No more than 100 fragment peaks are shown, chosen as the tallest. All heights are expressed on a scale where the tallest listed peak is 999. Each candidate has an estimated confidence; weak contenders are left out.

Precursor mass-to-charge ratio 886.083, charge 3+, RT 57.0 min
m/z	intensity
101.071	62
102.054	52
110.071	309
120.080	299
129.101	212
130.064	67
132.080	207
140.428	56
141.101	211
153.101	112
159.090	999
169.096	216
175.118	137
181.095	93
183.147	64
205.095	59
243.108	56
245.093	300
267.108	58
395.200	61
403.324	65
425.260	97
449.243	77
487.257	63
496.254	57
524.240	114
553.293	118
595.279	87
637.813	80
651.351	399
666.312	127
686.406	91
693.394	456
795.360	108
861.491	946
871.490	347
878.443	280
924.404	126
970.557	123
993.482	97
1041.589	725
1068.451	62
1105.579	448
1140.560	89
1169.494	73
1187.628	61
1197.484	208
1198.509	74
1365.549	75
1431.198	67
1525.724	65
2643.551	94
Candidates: {"SAVHEAAEESGEPAWPM(ox)PLPEHLR": "firm, 99%"}
Calculated monoisotopic mass: 2655.2388 Da
Intensity explained: 57%
Source protein: Probable cytosol aminopeptidase (pepA, Q9S2Q7)
Location: 413-436
Species: Streptomyces coelicolor
Measured neutral mass: 2655.227 Da
Residues whose order the peaks leave open: S1-H4, S10-G11, P13-W15, P16-M17, P18-L19, P20-E21, H22-L23
Peaks accounted for:
  102.054 immonium E
  110.071 immonium H
  141.101 int(PA-CO)
  159.090 immonium W
  169.096 int(PA)
  175.118 y1
  245.093 int(PM(ox))
  267.108 int(HE)
  395.200 b4
  425.260 y3
  496.254 y8-NH3++
  524.240 b5
  553.293 y9++
  595.279 b6
  637.813 y10-NH3++
  651.351 y5
  666.312 b7
  795.360 b8
  861.491 y7
  924.404 b9
  1068.451 b11
  1105.579 y9
  1169.494 a12
  1197.484 b12

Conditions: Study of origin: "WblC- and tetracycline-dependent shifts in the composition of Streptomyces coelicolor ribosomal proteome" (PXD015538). Sample from Streptomyces coelicolor A3(2). Protease: trypsin. Instrument = Q Exactive; fragmentation = HCD.